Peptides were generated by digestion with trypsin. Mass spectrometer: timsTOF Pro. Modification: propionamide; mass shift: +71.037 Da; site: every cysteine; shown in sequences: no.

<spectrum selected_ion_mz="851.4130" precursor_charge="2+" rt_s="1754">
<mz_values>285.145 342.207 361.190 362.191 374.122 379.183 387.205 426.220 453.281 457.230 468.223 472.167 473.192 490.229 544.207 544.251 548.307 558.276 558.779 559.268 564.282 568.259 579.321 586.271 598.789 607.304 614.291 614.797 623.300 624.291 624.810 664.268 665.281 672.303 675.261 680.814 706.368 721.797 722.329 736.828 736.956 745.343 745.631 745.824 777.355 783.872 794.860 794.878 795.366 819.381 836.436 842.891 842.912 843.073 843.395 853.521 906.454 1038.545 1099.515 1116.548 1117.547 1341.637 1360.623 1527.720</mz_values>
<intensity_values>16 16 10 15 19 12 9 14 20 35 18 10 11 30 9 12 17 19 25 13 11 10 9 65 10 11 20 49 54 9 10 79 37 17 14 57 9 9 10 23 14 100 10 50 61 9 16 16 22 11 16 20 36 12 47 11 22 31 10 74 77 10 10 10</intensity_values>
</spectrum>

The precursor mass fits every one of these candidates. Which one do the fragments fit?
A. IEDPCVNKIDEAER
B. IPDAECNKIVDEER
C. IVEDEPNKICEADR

C, namely IVEDEPNKICEADR.

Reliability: firm, 99%
Peak labels:
- y12²⁺, 745.343
- y5, 664.268
- y9 iso1, 1117.547
- y9, 1116.548
- b5, 586.271
- y6, 777.355
- y11²⁺, 680.814
- y10²⁺, 623.300
- y10-NH3²⁺, 614.797
- b4, 457.230
- b9, 1038.545
- y4, 490.229
- y9²⁺, 558.779
- y12-NH3²⁺, 736.828
- y13²⁺ iso1, 795.366
- y10-H2O²⁺, 614.291
- p-NH3²⁺, 842.891
- internal-PNKI, 453.281
- a5, 558.276
- internal-EDE, 374.122
- y11-NH3²⁺, 672.303
- b3, 342.207
- y13²⁺, 794.860
- y4-NH3, 473.192
- b13, 1527.720
- b11, 1341.637
- y3, 361.190
- b5-H2O, 568.259
- y9-NH3, 1099.515
- y11, 1360.623